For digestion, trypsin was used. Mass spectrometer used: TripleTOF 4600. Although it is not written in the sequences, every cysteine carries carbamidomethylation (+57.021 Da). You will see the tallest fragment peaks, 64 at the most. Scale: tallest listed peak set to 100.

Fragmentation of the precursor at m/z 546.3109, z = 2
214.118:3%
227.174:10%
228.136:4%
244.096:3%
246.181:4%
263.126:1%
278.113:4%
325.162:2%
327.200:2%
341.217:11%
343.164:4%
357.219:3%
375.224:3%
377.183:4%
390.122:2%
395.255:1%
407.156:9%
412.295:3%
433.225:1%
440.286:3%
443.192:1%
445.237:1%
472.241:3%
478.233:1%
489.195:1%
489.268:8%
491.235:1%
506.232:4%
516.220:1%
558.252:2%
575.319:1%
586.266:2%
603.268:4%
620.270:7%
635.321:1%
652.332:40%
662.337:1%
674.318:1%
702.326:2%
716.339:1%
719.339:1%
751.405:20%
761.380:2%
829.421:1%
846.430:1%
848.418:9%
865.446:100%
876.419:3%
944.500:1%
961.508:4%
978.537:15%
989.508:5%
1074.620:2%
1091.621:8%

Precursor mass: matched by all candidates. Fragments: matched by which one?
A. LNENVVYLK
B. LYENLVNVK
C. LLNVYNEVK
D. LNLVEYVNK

C
Compare the matched b and y ions: 2 for A, 3 for B, 12 for C and 6 for D.

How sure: 99%
Peak assignments:
ion	m/z
int. NV	214.118
b2	227.174
int. LN	228.136
y2	246.181
int. YN	278.113
b3	341.217
int. NEV	343.164
y3-H2O	357.219
y3	375.224
int. NVY	377.183
int. YNE	407.156
a4	412.295
y7++	433.225
b4	440.286
y4-NH3	472.241
y4	489.268
y5	652.332
y6	751.405
b7-NH3	829.421
b7	846.430
y7-NH3	848.418
y7	865.446
y8-NH3	961.508
y8	978.537